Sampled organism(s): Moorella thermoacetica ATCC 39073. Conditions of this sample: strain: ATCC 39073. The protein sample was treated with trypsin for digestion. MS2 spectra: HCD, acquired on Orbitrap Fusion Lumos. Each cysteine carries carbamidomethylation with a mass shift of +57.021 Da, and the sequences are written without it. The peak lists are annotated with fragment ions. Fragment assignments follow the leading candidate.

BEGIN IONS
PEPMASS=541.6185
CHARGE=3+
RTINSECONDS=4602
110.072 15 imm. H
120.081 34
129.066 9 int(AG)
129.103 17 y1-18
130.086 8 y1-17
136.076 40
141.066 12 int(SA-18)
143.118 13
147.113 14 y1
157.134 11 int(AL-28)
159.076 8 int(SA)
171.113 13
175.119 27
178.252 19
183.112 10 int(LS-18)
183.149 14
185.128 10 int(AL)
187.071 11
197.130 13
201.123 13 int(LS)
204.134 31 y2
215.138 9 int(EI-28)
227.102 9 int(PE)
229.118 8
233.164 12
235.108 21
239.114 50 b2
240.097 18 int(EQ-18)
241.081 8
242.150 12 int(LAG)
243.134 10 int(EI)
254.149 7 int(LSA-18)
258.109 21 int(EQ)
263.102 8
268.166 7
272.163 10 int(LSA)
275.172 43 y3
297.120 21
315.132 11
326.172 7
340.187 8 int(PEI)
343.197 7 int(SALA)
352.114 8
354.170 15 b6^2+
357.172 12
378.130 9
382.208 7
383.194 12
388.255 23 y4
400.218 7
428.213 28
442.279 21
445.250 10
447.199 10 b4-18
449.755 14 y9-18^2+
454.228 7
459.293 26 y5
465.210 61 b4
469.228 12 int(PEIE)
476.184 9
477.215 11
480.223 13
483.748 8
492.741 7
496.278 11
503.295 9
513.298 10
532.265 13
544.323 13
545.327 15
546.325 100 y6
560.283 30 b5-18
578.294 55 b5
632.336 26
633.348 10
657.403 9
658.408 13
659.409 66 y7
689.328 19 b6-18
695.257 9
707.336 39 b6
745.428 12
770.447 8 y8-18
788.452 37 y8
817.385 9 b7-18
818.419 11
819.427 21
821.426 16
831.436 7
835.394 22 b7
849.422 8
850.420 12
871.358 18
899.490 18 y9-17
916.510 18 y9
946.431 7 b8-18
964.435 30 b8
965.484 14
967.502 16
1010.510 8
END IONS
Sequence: HTPEIEQELSALAGK (firm, 99%)
Mass error: +1.6 ppm; Residues the ladder does not order: H1-T2, P3-E4